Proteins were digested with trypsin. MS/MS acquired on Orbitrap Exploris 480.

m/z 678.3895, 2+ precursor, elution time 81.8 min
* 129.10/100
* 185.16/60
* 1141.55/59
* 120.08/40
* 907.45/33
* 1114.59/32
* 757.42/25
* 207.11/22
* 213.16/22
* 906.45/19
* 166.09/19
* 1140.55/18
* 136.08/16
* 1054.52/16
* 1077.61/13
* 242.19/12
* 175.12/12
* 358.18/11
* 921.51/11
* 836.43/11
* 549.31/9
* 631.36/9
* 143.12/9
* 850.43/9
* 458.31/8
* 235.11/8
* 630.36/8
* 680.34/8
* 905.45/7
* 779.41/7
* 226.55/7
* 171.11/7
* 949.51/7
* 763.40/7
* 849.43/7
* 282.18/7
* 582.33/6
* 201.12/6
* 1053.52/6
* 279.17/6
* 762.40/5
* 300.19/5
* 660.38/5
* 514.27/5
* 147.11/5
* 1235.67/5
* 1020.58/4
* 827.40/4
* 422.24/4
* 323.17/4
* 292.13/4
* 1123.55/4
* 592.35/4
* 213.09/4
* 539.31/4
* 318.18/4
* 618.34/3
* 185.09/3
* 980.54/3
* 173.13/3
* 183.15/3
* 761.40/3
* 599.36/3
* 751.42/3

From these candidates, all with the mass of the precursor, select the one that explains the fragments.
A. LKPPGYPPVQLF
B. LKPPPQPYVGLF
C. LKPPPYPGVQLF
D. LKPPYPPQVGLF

Selected: D, LKPPYPPQVGLF.

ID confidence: 99%
Fragment ions:
immonium F: 120.08
immonium Y: 136.08
y1: 166.09
b2: 242.19
y2: 279.17
y3-H2O: 318.18
int. PPQ: 323.17
int. PPY: 358.18
int. PPQV: 422.24
b10 2+: 539.31
b5-NH3: 582.33
int. PPQVGL: 592.35
b5: 599.36
int. PPYPPQ: 680.34
y7: 757.42
b8: 921.51
b9: 1020.58
b10: 1077.61
y10: 1114.59